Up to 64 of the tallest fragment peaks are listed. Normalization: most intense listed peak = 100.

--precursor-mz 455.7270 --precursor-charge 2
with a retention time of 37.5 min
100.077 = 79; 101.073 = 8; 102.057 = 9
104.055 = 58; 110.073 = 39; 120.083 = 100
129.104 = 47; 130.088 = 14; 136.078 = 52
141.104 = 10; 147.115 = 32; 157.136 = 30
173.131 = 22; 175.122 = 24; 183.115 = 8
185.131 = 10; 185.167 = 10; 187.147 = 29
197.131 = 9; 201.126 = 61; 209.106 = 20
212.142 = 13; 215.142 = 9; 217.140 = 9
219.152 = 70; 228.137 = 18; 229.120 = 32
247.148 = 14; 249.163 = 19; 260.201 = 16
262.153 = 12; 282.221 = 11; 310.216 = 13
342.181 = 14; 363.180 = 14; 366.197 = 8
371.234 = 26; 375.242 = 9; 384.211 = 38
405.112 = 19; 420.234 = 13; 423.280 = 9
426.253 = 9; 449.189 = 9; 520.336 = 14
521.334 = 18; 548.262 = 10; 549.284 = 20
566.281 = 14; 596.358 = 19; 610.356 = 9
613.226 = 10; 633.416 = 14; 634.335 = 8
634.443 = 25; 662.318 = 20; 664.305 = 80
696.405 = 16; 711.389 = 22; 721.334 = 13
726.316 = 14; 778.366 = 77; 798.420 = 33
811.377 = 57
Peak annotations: y1 +K = 147.115, y2 +L = 260.201, y3 +C(cam) = 420.234, y4 +E = 549.284, y5 +D = 664.305, y6 +F = 811.377, b2 +VF = 247.148, y1-H2O = 129.104, y1-NH3 = 130.088, a2 = 219.152, int. DEC(cam) = 405.112, immonium E = 102.057, immonium F = 120.083
Proposed sequence: VFDEC(cam)LK (0.98)
Theoretical neutral mass: 909.4266 Da; Precursor mass error: +14.1 ppm; Share of listed intensity explained: 31%; Cleavages seen: 6 of 6; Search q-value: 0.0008; Stretches of unproven order: none

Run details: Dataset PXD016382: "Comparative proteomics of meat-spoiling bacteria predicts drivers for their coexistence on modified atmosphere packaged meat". Sample conditions: material: bacterial cells; medium: meat simulation medium; time: exponential growth phase. The sample was digested using trypsin. For these measurements the instrument was Q Exactive HF-X and fragmentation was done by HCD.